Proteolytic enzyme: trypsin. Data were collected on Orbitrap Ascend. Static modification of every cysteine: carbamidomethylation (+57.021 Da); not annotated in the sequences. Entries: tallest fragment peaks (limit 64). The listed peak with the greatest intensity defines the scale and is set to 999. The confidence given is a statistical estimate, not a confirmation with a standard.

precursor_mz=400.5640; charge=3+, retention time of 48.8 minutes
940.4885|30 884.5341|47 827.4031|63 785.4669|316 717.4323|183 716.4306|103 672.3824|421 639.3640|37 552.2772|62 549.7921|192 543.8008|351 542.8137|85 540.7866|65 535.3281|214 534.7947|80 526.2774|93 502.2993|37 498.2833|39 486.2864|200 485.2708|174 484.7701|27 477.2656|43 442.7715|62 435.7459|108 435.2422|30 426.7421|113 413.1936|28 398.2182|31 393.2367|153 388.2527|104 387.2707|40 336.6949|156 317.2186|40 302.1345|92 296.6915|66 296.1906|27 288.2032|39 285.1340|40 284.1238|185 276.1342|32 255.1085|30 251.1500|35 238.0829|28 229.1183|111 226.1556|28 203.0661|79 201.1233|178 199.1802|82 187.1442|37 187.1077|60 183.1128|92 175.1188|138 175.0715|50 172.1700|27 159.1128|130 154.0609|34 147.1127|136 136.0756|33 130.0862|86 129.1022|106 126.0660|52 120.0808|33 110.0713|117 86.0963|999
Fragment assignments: y_1 (147.1127); y_3 (317.2186); y_3^2+ (159.1128); y_4 (388.2527); y_5 (535.3281); y_6 (672.3824); y_6^2+ (336.6949); y_7 (785.4669); y_7^2+ (393.2367); y_8 (884.5341); y_8^2+ (442.7715); y_9^2+ (486.2864); y_10^2+ (543.8008); b_2 (229.1183); b_9 (940.4885); y_1-18 (129.1022); y_1-17 (130.0862); y_10-18^2+ (534.7947); a_2 (201.1233); int DS-28 (175.0715); int SV (187.1077); int DS (203.0661); int IH (251.1500); int FAG (276.1342); int DSV-18 (284.1238); int HF (285.1340); int DSV (302.1345); int IHF (398.2182); int HFAG (413.1936); Imm-L/I (86.0963); Imm-H (110.0713); Imm-F (120.0808)
Plausible peptides:
1. IDSVIHFAGLK	0.99
Formula: C56H90N14O15 | Mass error: -0.7 ppm | Matched intensity: 68% | Cleavages seen: 10 of 10 | Neutral mass: 1198.670 Da | Order taken from the database: none